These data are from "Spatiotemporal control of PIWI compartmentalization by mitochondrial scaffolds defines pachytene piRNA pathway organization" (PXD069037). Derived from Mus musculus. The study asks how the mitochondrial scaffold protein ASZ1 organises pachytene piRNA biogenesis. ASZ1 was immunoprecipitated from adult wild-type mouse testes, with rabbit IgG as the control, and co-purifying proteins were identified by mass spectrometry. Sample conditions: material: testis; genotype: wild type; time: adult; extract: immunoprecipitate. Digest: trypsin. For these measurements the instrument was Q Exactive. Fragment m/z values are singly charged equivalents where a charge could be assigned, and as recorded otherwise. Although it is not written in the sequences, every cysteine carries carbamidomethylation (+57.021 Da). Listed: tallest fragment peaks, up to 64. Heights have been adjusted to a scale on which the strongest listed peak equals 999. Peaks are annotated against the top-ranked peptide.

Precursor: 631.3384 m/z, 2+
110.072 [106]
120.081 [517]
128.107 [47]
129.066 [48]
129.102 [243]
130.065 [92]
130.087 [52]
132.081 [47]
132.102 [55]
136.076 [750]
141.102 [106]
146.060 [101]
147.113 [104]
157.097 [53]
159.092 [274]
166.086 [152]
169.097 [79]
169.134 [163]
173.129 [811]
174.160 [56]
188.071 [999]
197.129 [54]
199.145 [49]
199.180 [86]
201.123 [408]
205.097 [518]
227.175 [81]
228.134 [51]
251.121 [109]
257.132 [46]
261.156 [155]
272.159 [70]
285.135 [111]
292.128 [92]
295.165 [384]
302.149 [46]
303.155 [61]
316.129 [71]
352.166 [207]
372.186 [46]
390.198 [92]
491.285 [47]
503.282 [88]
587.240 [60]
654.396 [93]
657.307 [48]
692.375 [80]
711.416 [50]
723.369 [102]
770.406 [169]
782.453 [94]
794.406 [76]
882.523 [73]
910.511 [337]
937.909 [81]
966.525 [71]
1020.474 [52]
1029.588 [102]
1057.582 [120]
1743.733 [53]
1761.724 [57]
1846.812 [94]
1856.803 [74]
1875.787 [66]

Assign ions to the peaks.
205.097 y1 +W, 352.166 y2 +F, 654.396 b6, 711.416 b7 +G, 782.453 b8 +A, 910.511 b9 +Q, 1057.582 b10 +F, 1029.588 a10, 228.134 int. VGA, 120.081 imm F, 159.092 imm W

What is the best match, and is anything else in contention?
  LRDGLVGAQFW, 0.99

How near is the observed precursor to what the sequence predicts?
Compared with the calculated m/z (631.3380), the error amounts to +0.6 ppm.

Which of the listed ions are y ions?
y1 and y2.